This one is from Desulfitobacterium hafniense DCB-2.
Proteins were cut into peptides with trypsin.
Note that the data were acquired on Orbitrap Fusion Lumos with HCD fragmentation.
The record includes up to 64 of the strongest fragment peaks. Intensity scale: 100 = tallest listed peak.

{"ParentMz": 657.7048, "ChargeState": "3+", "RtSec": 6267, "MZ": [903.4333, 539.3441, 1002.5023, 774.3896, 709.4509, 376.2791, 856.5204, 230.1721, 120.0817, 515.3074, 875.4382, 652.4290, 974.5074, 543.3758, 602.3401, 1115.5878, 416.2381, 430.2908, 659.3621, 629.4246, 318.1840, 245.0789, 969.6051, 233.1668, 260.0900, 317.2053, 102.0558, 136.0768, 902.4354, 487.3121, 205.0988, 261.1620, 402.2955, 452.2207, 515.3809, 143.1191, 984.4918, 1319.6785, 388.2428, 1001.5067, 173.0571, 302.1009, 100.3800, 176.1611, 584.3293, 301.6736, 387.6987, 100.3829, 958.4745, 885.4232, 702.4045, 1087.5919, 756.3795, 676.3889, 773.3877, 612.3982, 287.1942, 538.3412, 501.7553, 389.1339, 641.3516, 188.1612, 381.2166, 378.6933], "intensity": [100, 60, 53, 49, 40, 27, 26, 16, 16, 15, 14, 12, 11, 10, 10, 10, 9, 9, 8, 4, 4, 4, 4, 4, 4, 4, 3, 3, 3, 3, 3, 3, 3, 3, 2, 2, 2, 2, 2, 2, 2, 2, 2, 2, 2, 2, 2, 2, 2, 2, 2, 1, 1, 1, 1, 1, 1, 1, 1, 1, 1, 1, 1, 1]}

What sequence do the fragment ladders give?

A precursor at m/z 657.7048 with charge 3+ means a neutral mass of 1970.093 Da.

The y-ion series, read from the C-terminus, with a start of 19.018 (water plus a proton):
y1 376.2791: +357.2613 = K(+229.16)
y2 539.3441: +163.0650 = Y
y3 652.4290: +113.0849 = L/I
y4 709.4509: +57.0219 = G
y5 856.5204: +147.0695 = F
y6 969.6051: +113.0847 = L/I
Subtracting the last y ion from MH+: 1001.49 = a gap that this step does not resolve

With a proton (1.007) as the starting point, the b ladder from the N-terminus reads:
b1 287.1942: +286.1869 = G with the terminal +229.16
b2 416.2381: +129.0439 = E
b3 515.3074: +99.0693 = V
b4 602.3401: +87.0327 = S
b5 659.3621: +57.0220 = G
b6 774.3896: +115.0275 = D
b7 903.4333: +129.0437 = perhaps E
b8 1002.5023: +99.0690 = V
b9 1115.5878: +113.0855 = L/I
b11 1319.6785: +204.0907 = perhaps F + G (order unknown)
Interval from the last b ion to the full peptide (MH+ less H2O): 633.41 = a gap that this step does not resolve

These singly charged ions give only part of the sequence: (tmt)-GEVSGD[129.0437]VLFGLYK(tmt). Each L may be isoleucine.

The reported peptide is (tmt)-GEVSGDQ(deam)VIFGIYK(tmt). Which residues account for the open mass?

129.0437 = Q(deam) (calculated 129.043)
Peptide mass: 1970.077 Da (calculated).

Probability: 99%
Annotation: y(1)+ at 376.2791, y(2)+ at 539.3441, y(3)+ at 652.4290, y(4)+ at 709.4509, y(5)+ at 856.5204, y(6)+ at 969.6051, b(1)+ at 287.1942, b(2)+ at 416.2381, b(3)+ at 515.3074, b(4)+ at 602.3401, b(5)+ at 659.3621, b(6)+ at 774.3896, b(7)+ at 903.4333, b(8)+ at 1002.5023, b(9)+ at 1115.5878, b(11)+ at 1319.6785, y(10)-H2O++ at 676.3889, b(4)-H2O+ at 584.3293, b(5)-H2O+ at 641.3516, b(6)-H2O+ at 756.3795, b(7)-H2O+ at 885.4232, b(8)-H2O+ at 984.4918, a(2)+ at 388.2428, a(3)+ at 487.3121, a(7)+ at 875.4382, a(8)+ at 974.5074, a(9)+ at 1087.5919, internal GD at 173.0571, internal FG at 205.0988, internal IF-CO at 233.1668, internal DQ(deam) at 245.0789, internal SGD at 260.0900, internal IF at 261.1620, internal GDQ(deam) at 302.1009, internal IFG at 318.1840, internal SGDQ(deam) at 389.1339, imm E at 102.0558, imm F at 120.0817, imm Y at 136.0768, tag ion at 230.1721